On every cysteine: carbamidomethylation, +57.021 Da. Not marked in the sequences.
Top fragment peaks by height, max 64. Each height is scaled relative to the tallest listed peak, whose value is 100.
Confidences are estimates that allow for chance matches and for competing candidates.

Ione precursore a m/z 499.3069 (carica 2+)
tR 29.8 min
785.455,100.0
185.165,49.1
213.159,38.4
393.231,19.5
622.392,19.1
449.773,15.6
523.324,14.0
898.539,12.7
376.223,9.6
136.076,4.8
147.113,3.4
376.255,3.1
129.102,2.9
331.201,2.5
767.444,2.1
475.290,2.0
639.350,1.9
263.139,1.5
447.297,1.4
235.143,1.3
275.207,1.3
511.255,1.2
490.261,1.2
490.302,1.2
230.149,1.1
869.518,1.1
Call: VLYVFTKK (almost certain, 99%)
Intensity explained: 98%; Bond coverage: 7 of 7; Order not fixed by the main ion series: none
Annotation: {"y1-H2O": 129.102, "immonium Y": 136.076, "y1": 147.113, "a2": 185.165, "b2": 213.159, "int(TK)": 230.149, "int(YV-CO)": 235.143, "int(YV)": 263.139, "y2": 275.207, "b3": 376.223, "y3": 376.255, "y6++": 393.231, "a4": 447.297, "y7++": 449.773, "b4": 475.290, "prec-H2O++": 490.302, "int(YVFT)": 511.255, "y4": 523.324, "y5": 622.392, "y6-H2O": 767.444, "y6": 785.455, "y7": 898.539}

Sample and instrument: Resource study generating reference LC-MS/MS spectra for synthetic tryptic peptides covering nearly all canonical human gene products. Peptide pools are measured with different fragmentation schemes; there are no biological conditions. Conditions of this sample: run type: standard. MS2 fragmentation method: HCD. The peptides are synthetic standards.